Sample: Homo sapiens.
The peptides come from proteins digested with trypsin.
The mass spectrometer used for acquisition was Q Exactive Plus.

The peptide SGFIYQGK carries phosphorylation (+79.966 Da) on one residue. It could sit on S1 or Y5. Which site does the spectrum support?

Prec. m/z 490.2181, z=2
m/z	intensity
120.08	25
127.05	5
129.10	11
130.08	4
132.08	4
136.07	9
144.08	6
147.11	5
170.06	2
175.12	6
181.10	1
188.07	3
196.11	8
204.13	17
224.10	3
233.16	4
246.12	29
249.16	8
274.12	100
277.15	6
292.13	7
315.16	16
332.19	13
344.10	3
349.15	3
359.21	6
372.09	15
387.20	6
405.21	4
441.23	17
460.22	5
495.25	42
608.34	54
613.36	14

A fit to b3 at 372.09, y4 at 495.25 and y5 at 608.34 is obtained with S1 and not with Y5. The answer is S1, corresponding to S(ph)GFIYQGK.

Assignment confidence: very high, 99%
What each peak is:
274.12 → b3-H3PO4
608.34 → y5
495.25 → y4
120.08 → imm(F)
441.23 → precursor-H3PO4²⁺
204.13 → y2
315.16 → y3-NH3
372.09 → b3
332.19 → y3
129.10 → y1-H2O
136.07 → imm(Y)
249.16 → int IY-CO
292.13 → int YQ
277.15 → int IY
387.20 → b4-H3PO4
127.05 → b2-H3PO4
147.11 → y1
405.21 → int IYQ
130.08 → y1-NH3
344.10 → a3
349.15 → int YQG